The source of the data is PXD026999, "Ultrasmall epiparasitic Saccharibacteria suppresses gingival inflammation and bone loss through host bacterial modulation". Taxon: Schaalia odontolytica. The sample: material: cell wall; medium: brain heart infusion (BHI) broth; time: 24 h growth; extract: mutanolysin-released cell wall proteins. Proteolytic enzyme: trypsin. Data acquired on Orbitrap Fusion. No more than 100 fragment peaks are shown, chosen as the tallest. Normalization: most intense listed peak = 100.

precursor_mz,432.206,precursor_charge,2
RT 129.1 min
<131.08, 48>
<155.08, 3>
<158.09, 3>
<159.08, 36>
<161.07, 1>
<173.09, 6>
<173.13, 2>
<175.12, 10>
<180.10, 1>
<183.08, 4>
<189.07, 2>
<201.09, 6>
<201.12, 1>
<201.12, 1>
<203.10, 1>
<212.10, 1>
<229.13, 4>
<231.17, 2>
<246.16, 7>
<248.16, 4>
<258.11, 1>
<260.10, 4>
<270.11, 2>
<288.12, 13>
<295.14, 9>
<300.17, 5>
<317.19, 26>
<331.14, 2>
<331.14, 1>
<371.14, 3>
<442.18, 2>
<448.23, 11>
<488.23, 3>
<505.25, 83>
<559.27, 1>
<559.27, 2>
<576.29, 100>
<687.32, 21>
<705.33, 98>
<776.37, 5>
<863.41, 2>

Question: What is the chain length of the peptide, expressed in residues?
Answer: 9 amino acid residues.

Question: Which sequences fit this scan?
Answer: SAEAGMAAR [99%]

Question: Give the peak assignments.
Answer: 131.08 = a2 | 158.09 = y1-NH3 | 159.08 = b2 | 161.07 = int GM-CO | 173.09 = int AE-CO | 175.12 = y1 | 183.08 = int AE-H2O | 189.07 = int GM | 201.09 = int AE | 229.13 = y2-NH3 | 246.16 = y2 | 258.11 = int EAG | 270.11 = b3-H2O | 288.12 = b3 | 300.17 = y3-NH3 | 317.19 = y3 | 331.14 = int AGMA | 448.23 = y4 | 488.23 = y5-NH3 | 505.25 = y5 | 559.27 = y6-NH3 | 576.29 = y6 | 687.32 = y7-H2O | 705.33 = y7 | 776.37 = y8

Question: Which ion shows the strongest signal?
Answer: That's y6 at m/z 576.29, in other words the last 6 residues (AGMAAR), charge 1+.

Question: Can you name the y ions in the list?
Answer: y1, y2, y3, y4, y5, y6, y7 and y8.

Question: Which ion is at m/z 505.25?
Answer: m/z 505.25 represents y5, namely the last 5 residues (GMAAR), charge 1+.